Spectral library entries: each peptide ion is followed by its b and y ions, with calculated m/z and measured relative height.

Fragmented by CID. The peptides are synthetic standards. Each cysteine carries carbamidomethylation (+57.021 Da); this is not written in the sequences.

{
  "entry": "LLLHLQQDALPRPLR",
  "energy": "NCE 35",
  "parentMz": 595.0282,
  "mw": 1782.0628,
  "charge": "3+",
  "mz_array": [411.7690, 653.8831, 722.4126, 778.9547, 961.5466, 477.3184, 533.3118, 621.8639, 227.1754, 319.7085, 469.2825, 822.5308, 376.2505, 385.2558, 590.4025, 718.4610, 804.9828, 340.2595, 516.7955, 573.3375, 638.4097, 835.4966, 1032.5836, 1145.6677],
  "intensity_array": [100, 91, 76, 28, 19, 15, 10, 9, 7, 4, 4, 4, 3, 3, 3, 3, 3, 2, 2, 2, 2, 2, 2, 1],
  "annotation": ["y7^2", "y11^2", "y12^2", "y13^2", "b8", "b4", "y9^2", "b11^2", "b2", "y5^2", "y8^2", "y7", "y6^2", "y3", "b5", "b6", "b14^2", "b3", "b9^2", "b10^2", "y5", "y14^2", "b9", "b10"]
}

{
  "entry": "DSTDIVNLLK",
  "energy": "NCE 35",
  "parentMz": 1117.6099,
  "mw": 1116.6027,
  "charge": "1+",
  "mz_array": [858.4203, 1002.5830, 699.4763, 487.3239, 586.3923, 532.2249, 745.3363, 971.5044, 631.2933, 419.1409, 814.5033, 915.5510, 373.2809],
  "intensity_array": [100, 92, 69, 59, 35, 24, 24, 24, 19, 12, 10, 9, 7],
  "annotation": ["b8", "y9", "y6", "y4", "y5", "b5", "b7", "b9", "b6", "b4", "y7", "y8", "y3"]
}

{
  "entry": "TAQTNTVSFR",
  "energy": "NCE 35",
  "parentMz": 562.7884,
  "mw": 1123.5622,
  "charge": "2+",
  "mz_array": [723.3784, 409.2194, 508.2878, 322.1874, 716.3574, 402.1983, 824.4261, 175.1190, 512.2645, 301.1506, 617.2889, 803.3893, 950.4578, 952.4847],
  "intensity_array": [100, 80, 24, 20, 20, 17, 17, 15, 10, 5, 5, 5, 5, 5],
  "annotation": ["y6", "y3", "y4", "y2", "b7", "b4", "y7", "y1", "y9^2", "b3", "b6", "b8", "b9", "y8"]
}

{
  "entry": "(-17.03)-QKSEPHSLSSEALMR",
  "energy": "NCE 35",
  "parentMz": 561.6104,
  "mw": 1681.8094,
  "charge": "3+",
  "mz_array": [614.3112, 793.3873, 722.3484, 490.2806, 456.2089, 906.4713, 706.3552, 240.1343, 993.5034, 619.3232, 553.2617, 345.6639, 389.1799, 419.2435, 690.3206, 489.2380, 632.7938, 445.7220, 689.3359, 977.4687, 306.1594, 597.2753, 497.2553, 754.8561, 777.3526, 327.1663, 890.4366, 175.1190, 565.7848, 310.1653, 353.6812, 397.1973, 453.7393, 532.7540, 678.8325, 245.6440, 277.1345, 228.6081],
  "intensity_array": [100, 49, 43, 40, 38, 35, 26, 21, 20, 19, 18, 15, 15, 15, 15, 11, 10, 9, 9, 9, 8, 8, 6, 6, 6, 5, 5, 4, 4, 3, 3, 3, 3, 3, 3, 2, 2, 1],
  "annotation": ["y11^2", "y7", "y13^2", "y4", "b4", "y8", "y6", "b2", "y9", "y5", "b5", "b6^2", "b7^2", "y3", "b6", "b9^2", "b12^2", "b8^2", "b13^2", "b9", "y2", "b11^2", "y9^2", "b14^2", "b7", "b3", "b8", "y1", "y10^2", "y5^2", "y6^2", "y7^2", "y8^2", "b10^2", "y12^2", "y4^2", "b5^2", "b4^2"]
}

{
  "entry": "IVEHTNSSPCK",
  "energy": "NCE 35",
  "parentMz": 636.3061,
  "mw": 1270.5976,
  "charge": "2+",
  "mz_array": [530.2299, 793.3509, 580.3090, 404.1962, 1059.4524, 930.4098, 465.7085, 692.3032, 491.2282, 868.4159, 479.2613, 578.2603, 307.1435, 694.3519, 1125.4994, 213.1598, 781.3839, 563.2533, 289.6338, 342.2024, 1158.5208, 483.2380, 965.4687, 290.6581],
  "intensity_array": [100, 98, 77, 66, 63, 62, 54, 42, 30, 29, 22, 17, 13, 13, 13, 12, 12, 11, 5, 5, 4, 3, 3, 2],
  "annotation": ["y9^2", "y7", "b5", "y3", "y9", "y8", "y8^2", "y6", "y4", "b8", "b4", "y5", "y2", "b6", "b10", "b2", "b7", "b10^2", "y5^2", "b3", "y10", "b9^2", "b9", "b5^2"]
}

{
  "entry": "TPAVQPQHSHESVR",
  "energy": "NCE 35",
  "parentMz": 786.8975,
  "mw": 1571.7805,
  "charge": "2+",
  "mz_array": [1076.5232, 687.8473, 652.3287, 538.7653, 1204.5818, 594.3246, 497.2718, 714.3529, 736.3737, 851.4119, 369.2133, 270.1448, 361.2194, 627.3209, 1212.5756, 490.2620, 859.4421, 979.4704, 1303.6501, 722.3832, 1398.6760, 602.7945, 946.4741, 1083.5330, 1374.6873],
  "intensity_array": [100, 47, 23, 20, 18, 14, 13, 13, 13, 10, 7, 6, 6, 6, 6, 5, 4, 4, 4, 3, 3, 2, 2, 2, 2],
  "annotation": ["y9", "y12^2", "y11^2", "y9^2", "y10", "b6", "b5", "y6", "y13^2", "y7", "b4", "b3", "y3", "y5", "b11", "y4", "b8", "y8", "y11", "b7", "b13", "y10^2", "b9", "b10", "y12"]
}

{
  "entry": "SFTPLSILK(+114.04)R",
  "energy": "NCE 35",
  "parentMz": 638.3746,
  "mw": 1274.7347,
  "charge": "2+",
  "mz_array": [470.8005, 521.3244, 940.5938, 730.4570, 530.3409, 859.4924, 417.2568, 336.1554, 235.1077, 1041.6415, 546.2922, 746.4083, 643.4250, 843.5411, 1101.6302, 422.2742],
  "intensity_array": [100, 60, 50, 19, 17, 16, 14, 13, 6, 6, 5, 5, 4, 3, 3, 2],
  "annotation": ["y7^2", "y8^2", "y7", "y5", "y3", "b8", "y2", "b3", "b2", "y8", "b5", "b7", "y4", "y6", "b9", "y6^2"]
}